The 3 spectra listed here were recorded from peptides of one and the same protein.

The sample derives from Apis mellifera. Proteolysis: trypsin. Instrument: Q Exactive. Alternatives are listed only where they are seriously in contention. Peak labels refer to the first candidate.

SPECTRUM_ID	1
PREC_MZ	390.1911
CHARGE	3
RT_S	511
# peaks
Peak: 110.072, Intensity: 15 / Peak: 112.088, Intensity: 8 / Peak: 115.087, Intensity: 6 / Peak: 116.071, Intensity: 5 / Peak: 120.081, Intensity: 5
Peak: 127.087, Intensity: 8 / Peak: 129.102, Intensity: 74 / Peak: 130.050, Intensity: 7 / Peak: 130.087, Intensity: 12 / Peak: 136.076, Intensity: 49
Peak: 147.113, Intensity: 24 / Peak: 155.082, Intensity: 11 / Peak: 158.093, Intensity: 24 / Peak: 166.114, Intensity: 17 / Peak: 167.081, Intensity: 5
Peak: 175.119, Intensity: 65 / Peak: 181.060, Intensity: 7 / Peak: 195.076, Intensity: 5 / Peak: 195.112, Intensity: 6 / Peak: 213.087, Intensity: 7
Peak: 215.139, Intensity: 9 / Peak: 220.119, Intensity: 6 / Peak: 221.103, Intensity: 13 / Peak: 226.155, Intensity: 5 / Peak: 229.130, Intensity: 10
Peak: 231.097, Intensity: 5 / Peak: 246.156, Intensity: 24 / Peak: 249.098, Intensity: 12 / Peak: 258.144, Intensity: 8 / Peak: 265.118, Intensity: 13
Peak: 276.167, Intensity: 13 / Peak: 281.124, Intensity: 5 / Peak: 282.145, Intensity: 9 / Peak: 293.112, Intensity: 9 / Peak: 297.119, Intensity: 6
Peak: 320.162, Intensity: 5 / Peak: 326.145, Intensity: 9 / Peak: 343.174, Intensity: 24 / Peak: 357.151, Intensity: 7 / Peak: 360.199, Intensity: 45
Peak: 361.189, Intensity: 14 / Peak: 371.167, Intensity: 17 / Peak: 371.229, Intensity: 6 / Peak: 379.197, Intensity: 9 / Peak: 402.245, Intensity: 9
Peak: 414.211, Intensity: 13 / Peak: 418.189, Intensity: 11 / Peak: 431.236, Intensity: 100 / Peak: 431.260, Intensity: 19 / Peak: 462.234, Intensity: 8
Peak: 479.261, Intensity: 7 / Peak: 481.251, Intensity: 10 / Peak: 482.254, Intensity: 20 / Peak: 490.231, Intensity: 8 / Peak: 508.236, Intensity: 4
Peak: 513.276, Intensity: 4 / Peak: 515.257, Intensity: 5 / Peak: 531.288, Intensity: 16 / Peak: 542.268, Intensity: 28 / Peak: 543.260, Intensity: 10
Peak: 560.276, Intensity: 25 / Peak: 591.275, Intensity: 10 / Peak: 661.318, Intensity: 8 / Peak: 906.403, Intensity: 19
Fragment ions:
ion	m/z
y1	175.119
y2	246.156
y3	360.199
y4	431.236
y5	560.276
y6	661.318
b3	379.197
b4	508.236
y1-NH3	158.093
y2-NH3	229.130
y3-NH3	343.174
y4-NH3	414.211
y5-H2O	542.268
y5-NH3	543.260
b3-H2O	361.189
b4-H2O	490.231
b5-H2O	591.275
int(ET-H2O)	213.087
int(ET)	231.097
int(YE-CO)	265.118
int(YE)	293.112
immonium R-NH3	112.088
immonium Y	136.076
Leading candidate: SKYETEANAR, 99%

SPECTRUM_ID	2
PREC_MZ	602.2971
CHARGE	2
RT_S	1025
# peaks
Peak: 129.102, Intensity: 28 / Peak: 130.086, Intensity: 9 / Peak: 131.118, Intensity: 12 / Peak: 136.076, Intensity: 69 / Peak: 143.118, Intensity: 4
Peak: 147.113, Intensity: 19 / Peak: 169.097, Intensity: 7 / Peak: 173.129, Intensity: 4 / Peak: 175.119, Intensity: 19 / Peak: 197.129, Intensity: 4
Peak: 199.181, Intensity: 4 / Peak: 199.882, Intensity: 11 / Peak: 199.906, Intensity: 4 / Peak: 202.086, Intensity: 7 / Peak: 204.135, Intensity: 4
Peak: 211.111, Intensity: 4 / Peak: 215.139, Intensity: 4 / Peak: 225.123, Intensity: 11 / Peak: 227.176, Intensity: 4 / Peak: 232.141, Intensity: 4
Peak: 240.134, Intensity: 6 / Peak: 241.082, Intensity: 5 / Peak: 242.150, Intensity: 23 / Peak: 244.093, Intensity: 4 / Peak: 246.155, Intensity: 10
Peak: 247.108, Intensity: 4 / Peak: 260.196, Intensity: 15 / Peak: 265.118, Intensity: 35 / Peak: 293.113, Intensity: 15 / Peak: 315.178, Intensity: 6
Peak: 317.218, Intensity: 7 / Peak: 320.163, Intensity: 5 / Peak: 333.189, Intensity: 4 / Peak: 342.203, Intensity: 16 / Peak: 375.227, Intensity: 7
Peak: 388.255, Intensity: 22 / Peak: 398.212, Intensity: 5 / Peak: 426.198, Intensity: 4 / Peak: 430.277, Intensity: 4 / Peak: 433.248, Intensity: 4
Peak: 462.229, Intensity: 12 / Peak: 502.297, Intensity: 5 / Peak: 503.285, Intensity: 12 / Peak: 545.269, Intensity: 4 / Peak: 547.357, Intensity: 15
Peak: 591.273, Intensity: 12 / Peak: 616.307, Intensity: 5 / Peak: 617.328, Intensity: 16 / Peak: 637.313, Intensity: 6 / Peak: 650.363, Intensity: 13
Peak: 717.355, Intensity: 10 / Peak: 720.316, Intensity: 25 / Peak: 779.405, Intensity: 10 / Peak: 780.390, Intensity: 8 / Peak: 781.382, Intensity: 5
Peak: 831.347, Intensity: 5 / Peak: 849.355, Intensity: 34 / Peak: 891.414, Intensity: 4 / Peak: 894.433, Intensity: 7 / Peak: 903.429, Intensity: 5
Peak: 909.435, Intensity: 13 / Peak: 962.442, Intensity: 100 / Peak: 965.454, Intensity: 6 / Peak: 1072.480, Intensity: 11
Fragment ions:
ion	m/z
y1	175.119
y2	246.155
y4	462.229
y5	591.273
y6	720.316
y7	849.355
y8	962.442
b2	242.150
y7-H2O	831.347
y9-H2O	1072.480
b2-NH3	225.123
Leading candidate: IQLEEESEAR, 99%
Likely interfering peptide: GSASWTAPDGTR (2+), giving y3 333.189, y5 545.269, y6 616.307, y7 717.355, y8 903.429

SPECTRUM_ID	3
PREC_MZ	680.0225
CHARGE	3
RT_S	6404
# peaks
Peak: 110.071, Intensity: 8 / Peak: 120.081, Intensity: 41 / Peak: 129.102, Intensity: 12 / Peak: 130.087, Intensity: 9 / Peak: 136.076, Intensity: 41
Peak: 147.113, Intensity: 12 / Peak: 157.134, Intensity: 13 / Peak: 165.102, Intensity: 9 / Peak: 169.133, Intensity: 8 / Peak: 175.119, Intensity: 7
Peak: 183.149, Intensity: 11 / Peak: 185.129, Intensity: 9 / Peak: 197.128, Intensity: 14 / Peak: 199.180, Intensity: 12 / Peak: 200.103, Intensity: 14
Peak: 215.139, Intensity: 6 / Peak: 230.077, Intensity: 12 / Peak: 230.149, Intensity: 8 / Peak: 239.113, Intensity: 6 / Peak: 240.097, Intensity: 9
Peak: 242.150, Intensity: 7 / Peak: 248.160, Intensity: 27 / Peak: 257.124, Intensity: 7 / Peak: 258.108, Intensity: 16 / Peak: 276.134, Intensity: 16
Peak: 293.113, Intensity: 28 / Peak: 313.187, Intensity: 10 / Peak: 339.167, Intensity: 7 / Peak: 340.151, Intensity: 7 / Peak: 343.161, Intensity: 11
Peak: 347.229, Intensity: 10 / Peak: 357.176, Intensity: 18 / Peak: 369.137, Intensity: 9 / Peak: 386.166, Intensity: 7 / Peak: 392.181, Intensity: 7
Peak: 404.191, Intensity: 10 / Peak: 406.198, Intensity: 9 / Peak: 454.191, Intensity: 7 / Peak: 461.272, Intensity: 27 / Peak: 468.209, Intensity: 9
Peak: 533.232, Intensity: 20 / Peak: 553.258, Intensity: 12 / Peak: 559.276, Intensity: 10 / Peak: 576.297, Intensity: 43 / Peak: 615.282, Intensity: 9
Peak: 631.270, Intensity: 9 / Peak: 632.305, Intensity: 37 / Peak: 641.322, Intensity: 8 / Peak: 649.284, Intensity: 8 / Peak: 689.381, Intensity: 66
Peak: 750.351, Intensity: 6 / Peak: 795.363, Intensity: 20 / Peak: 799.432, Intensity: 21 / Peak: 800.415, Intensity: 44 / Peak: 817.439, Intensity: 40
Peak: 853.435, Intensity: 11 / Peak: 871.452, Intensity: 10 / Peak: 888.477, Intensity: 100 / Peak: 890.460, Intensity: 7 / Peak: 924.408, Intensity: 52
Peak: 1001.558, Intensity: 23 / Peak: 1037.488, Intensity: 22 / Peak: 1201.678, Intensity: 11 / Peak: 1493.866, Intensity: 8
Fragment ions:
ion	m/z
y1	147.113
y2	248.160
y3	347.229
y4	461.272
y5	576.297
y6	689.381
y7	817.439
y8	888.477
y9	1001.558
b2	276.134
b3	404.191
b4	533.232
b5	632.305
b6	795.363
b7	924.408
b8	1037.488
y1-H2O	129.102
y1-NH3	130.087
y2-H2O	230.149
y5-NH3	559.276
y7-H2O	799.432
y7-NH3	800.415
y8-NH3	871.452
b5-NH3	615.282
int(LA-CO)	157.134
int(LA)	185.129
int(AQ)	200.103
int(DN)	230.077
int(QE-H2O)	240.097
int(QL)	242.150
int(QQ)	257.124
int(QE)	258.108
int(YE)	293.113
int(LAQ)	313.187
int(QEV-H2O)	339.167
int(LDN)	343.161
int(QEV)	357.176
int(QQE)	386.166
int(EVY)	392.181
int(YEL)	406.198
immonium F	120.081
immonium Y	136.076
Leading candidate: FQQEVYELLAQLDNVTK, 99%

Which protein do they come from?
Paramyosin (LOC409787, A0A7M7L7D3).

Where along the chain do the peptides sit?
FQQEVYELLAQLDNVTK (150-166), IQLEEESEAR (271-280), SKYETEANAR (299-308).

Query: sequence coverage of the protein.
They cover 4% of the protein, 37 of its 938 residues.